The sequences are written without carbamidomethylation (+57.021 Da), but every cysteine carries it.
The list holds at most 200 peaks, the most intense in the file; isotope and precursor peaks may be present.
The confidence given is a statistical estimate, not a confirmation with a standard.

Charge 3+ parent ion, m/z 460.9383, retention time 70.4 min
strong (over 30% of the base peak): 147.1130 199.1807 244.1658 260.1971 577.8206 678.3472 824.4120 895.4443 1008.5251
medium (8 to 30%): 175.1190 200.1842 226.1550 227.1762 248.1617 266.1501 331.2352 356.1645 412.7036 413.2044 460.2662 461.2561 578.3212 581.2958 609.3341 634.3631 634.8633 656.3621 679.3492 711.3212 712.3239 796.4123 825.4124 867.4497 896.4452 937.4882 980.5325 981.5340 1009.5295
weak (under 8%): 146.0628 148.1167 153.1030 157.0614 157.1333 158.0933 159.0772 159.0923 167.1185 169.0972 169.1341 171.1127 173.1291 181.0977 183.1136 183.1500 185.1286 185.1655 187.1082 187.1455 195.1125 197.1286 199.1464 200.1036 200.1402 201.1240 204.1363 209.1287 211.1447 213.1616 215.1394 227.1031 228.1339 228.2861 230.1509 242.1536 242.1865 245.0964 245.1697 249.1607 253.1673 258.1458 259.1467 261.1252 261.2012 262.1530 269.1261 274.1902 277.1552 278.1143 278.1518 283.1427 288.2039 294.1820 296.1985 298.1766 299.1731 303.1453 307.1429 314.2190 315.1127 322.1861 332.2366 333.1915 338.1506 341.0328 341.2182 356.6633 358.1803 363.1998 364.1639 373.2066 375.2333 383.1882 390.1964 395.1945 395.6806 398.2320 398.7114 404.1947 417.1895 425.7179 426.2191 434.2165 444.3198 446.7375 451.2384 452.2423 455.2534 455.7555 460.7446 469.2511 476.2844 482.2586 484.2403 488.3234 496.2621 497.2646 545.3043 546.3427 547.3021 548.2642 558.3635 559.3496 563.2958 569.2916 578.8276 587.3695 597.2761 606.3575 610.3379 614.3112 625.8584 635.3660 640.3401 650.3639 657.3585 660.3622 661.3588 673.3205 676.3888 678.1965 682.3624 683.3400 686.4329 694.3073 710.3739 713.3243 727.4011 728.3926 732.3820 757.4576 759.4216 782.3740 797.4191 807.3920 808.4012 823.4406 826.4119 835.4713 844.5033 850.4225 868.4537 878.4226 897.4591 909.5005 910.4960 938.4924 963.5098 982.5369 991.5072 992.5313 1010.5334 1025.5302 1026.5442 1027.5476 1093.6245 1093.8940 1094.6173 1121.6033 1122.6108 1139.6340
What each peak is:
y1+ 147.1130
y2+ 260.1971
y3+ 331.2352
y4+ 444.3198
y5+ 558.3635
y7+ 835.4713
y9++ 577.8206
y10++ 634.3631
b2+ 227.1762
b4+ 546.3427
b6+ 823.4406
b7+ 937.4882
b7++ 469.2511
b9+ 1121.6033
y2-H2O+ 242.1865
b5-NH3++ 322.1861
b10-NH3++ 609.3341
a2+ 199.1807
a7+ 909.5005
a9+ 1093.6245
internal NLA 299.1731
internal YRN 434.2165
internal IYRN 547.3021
internal YRNY 597.2761
y1+ 13C 148.1167
a2+ 13C 200.1842
y2+ 13C 261.2012
y3+ 13C 332.2366
y9++ 13C 578.3212
y9++ 13C2 578.8276
y10++ 13C 634.8633
y10++ 13C2 635.3660
a7+ 13C 910.4960
b7+ 13C 938.4924
b9+ 13C 1122.6108
Proposed sequence: LIYRNYNLALK (toss-up, 50%) / IIYRNYNLALK (toss-up, 50%)
Leucine and isoleucine cannot be told apart here.

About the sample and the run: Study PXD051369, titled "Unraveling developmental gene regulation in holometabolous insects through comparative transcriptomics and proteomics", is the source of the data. The sample originates from Bombyx mori. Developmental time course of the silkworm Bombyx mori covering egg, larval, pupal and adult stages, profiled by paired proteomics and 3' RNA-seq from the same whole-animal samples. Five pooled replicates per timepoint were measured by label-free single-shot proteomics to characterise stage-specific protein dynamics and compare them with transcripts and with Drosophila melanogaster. Sample details: material: whole animal; time: egg, freshly laid (white); stage: egg. For digestion, trypsin was used. Precursors were fragmented using HCD; instrument: Orbitrap Exploris 480.